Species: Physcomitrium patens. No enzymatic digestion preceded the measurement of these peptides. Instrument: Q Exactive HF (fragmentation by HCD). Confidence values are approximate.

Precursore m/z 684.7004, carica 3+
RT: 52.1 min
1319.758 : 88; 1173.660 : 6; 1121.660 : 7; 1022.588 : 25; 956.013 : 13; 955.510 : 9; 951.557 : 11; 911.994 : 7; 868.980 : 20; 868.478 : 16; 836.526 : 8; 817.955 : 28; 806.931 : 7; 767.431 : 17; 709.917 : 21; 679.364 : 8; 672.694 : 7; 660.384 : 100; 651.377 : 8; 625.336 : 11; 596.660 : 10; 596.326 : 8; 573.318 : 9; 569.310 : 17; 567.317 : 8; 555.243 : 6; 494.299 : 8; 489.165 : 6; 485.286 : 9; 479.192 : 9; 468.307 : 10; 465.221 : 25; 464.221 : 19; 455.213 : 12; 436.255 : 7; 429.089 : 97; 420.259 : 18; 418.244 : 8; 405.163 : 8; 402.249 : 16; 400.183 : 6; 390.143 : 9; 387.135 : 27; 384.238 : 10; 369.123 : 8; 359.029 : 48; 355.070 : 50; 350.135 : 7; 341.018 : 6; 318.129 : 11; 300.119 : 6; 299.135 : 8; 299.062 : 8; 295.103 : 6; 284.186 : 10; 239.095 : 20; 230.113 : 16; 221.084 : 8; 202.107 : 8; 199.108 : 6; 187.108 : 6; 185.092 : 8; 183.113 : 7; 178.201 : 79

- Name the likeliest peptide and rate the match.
  AASSTTDVPTVADTKLSFIK
Estimated probability: 0.99

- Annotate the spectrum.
  y12++: 660.38
y12: 1319.76
y15++: 817.96
y9: 1022.59
y13++: 709.92
y16++ 13C: 868.98
y14++: 767.43
y16++: 868.48
b3: 230.11
y18++ 13C: 956.01
internal TTD: 318.13
y8: 951.56
y18++: 955.51
b4-H2O: 299.14
y7: 836.53
y4: 494.30
y12-H2O++: 651.38
internal STTD: 405.16
y10: 1121.66
y17++: 911.99
internal TTD-H2O: 300.12
b5-H2O: 400.18